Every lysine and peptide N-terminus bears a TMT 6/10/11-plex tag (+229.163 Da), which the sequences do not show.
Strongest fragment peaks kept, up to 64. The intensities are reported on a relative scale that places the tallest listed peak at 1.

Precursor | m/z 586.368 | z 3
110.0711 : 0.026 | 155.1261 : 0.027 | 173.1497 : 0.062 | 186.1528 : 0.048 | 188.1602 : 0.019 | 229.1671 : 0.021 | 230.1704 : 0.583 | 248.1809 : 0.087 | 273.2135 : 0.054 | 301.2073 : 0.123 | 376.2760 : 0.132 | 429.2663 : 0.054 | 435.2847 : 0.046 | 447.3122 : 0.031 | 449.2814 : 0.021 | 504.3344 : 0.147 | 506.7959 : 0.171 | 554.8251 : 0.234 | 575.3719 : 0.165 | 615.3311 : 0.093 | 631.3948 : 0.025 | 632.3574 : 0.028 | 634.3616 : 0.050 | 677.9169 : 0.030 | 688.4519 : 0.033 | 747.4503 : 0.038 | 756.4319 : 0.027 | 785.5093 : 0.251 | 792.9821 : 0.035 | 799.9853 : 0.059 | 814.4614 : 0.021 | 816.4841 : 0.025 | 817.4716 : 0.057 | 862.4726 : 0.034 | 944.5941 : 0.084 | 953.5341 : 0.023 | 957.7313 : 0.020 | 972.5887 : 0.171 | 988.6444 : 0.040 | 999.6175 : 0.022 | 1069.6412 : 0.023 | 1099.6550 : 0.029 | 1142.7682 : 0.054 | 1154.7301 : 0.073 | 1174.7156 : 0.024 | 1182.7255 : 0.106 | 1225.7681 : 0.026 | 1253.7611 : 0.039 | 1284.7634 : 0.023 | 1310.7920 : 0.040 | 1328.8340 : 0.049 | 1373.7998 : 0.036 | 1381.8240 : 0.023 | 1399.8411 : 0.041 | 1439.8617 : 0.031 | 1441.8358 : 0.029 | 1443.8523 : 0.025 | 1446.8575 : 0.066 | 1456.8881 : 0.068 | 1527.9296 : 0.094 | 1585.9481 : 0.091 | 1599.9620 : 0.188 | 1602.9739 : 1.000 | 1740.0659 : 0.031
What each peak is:
376.2760  y(1)
447.3122  y(2)
504.3344  y(3)
575.3719  y(4)
688.4519  y(5)
785.5093  y(6)
1142.7682  y(7)
1328.8340  y(9)
1456.8881  y(10)
301.2073  b(1)
429.2663  b(2)
615.3311  b(4)
972.5887  b(5)
1069.6412  b(6)
1182.7255  b(7)
1253.7611  b(8)
1310.7920  b(9)
1381.8240  b(10)
1439.8617  y(10)-NH3
273.2135  a(1)
944.5941  a(5)
1154.7301  a(7)
1225.7681  a(8)
230.1704  intact tag
Candidate: AQGEKPLAGAK, probability 99%
PTMs: only the fixed ones; Theoretical neutral mass: 1756.0816 Da; Matched intensity: 45%; Bond coverage: 9 of 10; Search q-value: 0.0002; Neutral mass: 1756.082 Da; Order not shown by the fragments: G3-E4

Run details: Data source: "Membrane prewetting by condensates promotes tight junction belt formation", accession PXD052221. The origin of the sample is Canis lupus familiaris. Conditions of this sample: strain: MDCK-II. The sample was digested using trypsin. Tandem mass spectra were obtained on Orbitrap Fusion Lumos.